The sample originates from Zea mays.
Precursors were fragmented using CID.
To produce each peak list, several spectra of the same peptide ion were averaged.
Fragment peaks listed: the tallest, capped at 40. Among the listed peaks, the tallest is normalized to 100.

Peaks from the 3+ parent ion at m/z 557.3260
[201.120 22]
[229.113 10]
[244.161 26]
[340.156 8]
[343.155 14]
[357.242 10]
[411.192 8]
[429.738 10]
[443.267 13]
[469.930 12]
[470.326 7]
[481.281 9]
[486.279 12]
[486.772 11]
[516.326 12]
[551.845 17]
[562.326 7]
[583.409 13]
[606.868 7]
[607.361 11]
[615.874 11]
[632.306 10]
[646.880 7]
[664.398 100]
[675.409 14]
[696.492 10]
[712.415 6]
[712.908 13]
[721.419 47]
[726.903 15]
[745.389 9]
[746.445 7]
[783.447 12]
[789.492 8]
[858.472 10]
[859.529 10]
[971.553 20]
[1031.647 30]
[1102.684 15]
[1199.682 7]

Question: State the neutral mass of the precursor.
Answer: 1668.956 Da, found by subtracting 1.00728 from the m/z and multiplying the difference by 3.

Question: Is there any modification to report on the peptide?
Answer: No reportable modification.

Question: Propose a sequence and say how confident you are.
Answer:
1. DINPQAPTHILIIPK | confident

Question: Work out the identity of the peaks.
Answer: 201.120 a2; 229.113 b2; 244.161 y2; 340.156 internal NPQ; 343.155 b3; 357.242 y3; 411.192 internal NPQA; 443.267 y12^3; 470.326 y4; 481.281 y13^3; 516.326 y9^2; 551.845 y10^2; 562.326 internal PTHIL; 583.409 y5; 606.868 y11-H2O^2; 607.361 y11-NH3^2; 615.874 y11^2; 632.306 internal PQAPTH; 664.398 y12^2; 675.409 internal PTHILI; 696.492 y6; 712.415 y13-H2O^2; 712.908 y13-NH3^2; 721.419 y13^2; 1031.647 y9; 1102.684 y10